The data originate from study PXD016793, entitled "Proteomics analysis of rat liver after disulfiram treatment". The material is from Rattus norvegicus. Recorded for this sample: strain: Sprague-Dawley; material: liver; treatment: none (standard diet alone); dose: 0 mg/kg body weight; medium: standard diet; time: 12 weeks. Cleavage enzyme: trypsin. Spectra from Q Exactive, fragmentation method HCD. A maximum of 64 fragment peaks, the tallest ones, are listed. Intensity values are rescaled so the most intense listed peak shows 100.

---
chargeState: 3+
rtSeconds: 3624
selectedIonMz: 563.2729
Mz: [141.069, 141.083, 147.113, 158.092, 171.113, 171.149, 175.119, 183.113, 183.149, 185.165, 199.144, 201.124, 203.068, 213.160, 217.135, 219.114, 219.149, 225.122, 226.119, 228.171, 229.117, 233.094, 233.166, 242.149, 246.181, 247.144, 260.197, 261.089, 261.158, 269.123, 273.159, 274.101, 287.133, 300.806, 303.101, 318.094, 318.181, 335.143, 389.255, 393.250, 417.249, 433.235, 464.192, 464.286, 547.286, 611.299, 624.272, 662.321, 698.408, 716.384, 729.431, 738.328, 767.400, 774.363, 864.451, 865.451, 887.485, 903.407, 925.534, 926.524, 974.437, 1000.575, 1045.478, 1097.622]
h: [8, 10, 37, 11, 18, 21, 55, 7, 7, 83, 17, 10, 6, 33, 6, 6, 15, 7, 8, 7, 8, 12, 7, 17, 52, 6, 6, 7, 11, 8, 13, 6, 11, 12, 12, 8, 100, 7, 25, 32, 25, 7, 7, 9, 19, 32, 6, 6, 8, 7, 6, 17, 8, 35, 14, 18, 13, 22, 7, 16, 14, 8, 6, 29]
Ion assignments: 175.12 -> y1; 611.30 -> y5; 774.36 -> y6; 903.41 -> y7; 974.44 -> y8; 1045.48 -> y9; 624.27 -> y11^2; 738.33 -> y13^2; 213.16 -> b2; 158.09 -> y1-NH3; 185.17 -> a2; 274.10 -> SDA internal; 318.09 -> DSD internal
Peptide matches: {"IVLDSDAAEYGGH[Carbamidomethyl]QR": "moderate"}